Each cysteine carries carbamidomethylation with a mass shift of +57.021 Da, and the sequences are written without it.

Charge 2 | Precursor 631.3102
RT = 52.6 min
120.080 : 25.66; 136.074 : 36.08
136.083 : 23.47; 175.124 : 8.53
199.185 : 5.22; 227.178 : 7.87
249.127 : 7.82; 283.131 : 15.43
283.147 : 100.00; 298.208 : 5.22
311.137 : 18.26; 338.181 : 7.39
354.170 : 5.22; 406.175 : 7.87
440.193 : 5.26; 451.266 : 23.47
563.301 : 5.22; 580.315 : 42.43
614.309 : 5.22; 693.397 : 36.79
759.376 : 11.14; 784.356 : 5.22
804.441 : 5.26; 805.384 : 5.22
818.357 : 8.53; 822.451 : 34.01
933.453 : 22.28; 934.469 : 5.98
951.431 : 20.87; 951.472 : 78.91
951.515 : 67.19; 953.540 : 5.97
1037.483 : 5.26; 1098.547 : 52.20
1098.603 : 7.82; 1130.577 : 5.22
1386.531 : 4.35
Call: YFEELELYR
Estimated probability: 99%
Alternatives: none close
Mods: none
Precursor mass error: +2.5 ppm
Intensity explained: 66%
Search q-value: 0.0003
Protein's organism: Pan troglodytes
Order not fixed by the main ion series: Y8-R9
Matched peaks:
283.147 a2
951.472 y7
1098.547 y8
580.315 y4
693.397 y5
136.074 Imm-Y
822.451 y6
120.080 Imm-F
451.266 y3
933.453 y7-H2O
311.137 b2
338.181 y2
934.469 y7-NH3
804.441 y6-H2O

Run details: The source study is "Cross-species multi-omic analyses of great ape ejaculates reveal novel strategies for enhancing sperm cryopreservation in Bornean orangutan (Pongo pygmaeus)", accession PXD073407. Species in the dataset: Pan troglodytes and Pongo pygmaeus. Protease for the digest: trypsin. MS instrument: Orbitrap Fusion.